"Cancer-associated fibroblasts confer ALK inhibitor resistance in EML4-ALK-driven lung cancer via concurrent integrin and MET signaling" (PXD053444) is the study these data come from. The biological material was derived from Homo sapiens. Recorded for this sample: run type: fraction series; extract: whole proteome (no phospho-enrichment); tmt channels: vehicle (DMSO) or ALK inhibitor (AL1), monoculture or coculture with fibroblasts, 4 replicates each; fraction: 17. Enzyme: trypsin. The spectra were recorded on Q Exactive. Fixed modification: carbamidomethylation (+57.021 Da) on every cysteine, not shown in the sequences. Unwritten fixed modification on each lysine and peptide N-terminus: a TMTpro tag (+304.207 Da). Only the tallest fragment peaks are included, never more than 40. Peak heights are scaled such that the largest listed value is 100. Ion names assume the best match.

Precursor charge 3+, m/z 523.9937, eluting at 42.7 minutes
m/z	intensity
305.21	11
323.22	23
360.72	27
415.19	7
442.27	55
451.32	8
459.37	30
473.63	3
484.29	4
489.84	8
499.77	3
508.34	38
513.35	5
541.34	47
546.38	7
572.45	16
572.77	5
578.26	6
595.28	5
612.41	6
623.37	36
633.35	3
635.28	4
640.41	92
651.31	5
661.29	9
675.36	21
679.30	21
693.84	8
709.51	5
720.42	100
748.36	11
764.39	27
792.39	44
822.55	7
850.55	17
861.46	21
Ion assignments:
* 451.32 = y1 +K
* 508.34 = y2 +G
* 623.37 = y3 +D
* 720.42 = y4 +P
* 360.72 = y4^2
* 442.27 = b1 +H
* 541.34 = b2 +V
* 640.41 = b3 +V
* 850.55 = b5 +PL
* 513.35 = a2
* 612.41 = a3
* 822.55 = a5
* 305.21 = tag ion
First choice: HVVPLPDGK
Confidence: confident
Intensity explained: 60%
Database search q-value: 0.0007
Protein: E3 ubiquitin-protein ligase RNF213 (RNF213, Q63HN8)
Residues: 597-605
Organism: Homo sapiens
Observed mass: 1568.959 Da